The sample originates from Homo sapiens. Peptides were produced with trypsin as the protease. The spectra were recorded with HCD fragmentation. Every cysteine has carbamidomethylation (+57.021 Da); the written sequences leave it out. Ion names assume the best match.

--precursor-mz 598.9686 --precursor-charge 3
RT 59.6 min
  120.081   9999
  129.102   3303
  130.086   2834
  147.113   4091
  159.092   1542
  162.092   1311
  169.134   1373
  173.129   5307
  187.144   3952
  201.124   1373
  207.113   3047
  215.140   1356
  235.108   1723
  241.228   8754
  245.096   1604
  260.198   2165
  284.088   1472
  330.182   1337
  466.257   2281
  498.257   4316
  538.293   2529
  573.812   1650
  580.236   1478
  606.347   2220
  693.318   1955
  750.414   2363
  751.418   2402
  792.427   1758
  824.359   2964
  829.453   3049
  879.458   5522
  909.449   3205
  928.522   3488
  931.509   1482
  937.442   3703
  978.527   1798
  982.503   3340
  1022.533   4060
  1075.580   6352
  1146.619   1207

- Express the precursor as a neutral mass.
  The value is 1793.884 Da, the product of (m/z − 1.00728) and 3.

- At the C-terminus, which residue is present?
  K, lysine.

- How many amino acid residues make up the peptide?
  16 residues.

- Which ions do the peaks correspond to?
  147.113	y1 +K
606.347	y5
792.427	y6 +W
879.458	y7 +S
978.527	y8 +V
1075.580	y9 +P
538.293	y9(2+)
1146.619	y10 +A
573.812	y10(2+)
235.108	b2 +FS
129.102	y1-H2O
130.086	y1-NH3
330.182	b3-H2O
207.113	a2
120.081	imm(F)
159.092	imm(W)

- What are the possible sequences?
  FSLEGDAPVSWTETKK
Chance of being right: 99%

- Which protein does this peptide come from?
  Cystic fibrosis transmembrane conductance regulator (CFTR, P13569), residues 669 to 684.